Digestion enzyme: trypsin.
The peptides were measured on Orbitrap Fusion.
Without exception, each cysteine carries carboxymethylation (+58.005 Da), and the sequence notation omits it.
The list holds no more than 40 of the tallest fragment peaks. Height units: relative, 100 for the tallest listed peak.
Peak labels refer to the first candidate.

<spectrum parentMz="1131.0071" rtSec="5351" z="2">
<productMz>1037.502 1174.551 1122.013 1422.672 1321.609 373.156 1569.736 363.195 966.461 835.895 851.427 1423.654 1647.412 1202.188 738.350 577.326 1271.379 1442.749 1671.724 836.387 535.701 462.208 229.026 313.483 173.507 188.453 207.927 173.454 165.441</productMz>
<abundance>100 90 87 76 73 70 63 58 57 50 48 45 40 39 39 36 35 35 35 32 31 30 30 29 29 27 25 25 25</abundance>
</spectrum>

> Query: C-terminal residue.
Lysine, i.e. K.

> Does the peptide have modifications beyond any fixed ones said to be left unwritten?
No modifications to list.

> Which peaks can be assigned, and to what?
363.195 y3; 373.156 b3-H2O; 462.208 b4; 577.326 y5; 738.350 y6; 835.895 y14^2; 851.427 y7; 966.461 y8; 1037.502 y9; 1122.013 precursor-H2O^2; 1174.551 y10; 1321.609 y11; 1422.672 y12; 1569.736 y13

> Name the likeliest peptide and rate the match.
EFNAETFTFHADICTLSEK, probability 0.99

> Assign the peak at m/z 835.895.
Ion y14^2 is the peak at m/z 835.895: the last 14 residues (TFTFHADICTLSEK), charge 2+.

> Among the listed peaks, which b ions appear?
b4.

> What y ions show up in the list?
y3, y5, y6, y7, y8, y9, y10, y11, y12, y13 and y14.

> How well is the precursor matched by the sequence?
Theoretical m/z 1131.0070; mass error +0.1 ppm.